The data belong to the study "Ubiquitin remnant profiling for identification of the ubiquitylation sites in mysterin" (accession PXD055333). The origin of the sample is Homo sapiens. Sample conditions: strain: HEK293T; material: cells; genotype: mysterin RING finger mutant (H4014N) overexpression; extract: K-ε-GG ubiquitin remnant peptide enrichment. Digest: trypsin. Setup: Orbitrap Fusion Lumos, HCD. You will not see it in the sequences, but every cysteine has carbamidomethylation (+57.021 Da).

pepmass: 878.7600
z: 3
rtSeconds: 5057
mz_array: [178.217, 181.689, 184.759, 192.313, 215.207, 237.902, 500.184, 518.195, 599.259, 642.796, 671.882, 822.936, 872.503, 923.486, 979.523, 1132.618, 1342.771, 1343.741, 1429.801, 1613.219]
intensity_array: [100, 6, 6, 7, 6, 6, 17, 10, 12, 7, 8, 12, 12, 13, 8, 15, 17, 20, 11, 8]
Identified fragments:
* 1132.618 = y8+
* 1342.771 = y10+ +PL
* 671.882 = y10++
* 1429.801 = y11+ +S
* 518.195 = b5+
* 500.184 = b5-H2O+
* 599.259 = b6-H2O+
Peptide: (-17.03)-QSSMTVMEAQESPLFNNVK(+114.04)LQR (prob. 0.60)
Observed mass: 2633.258 Da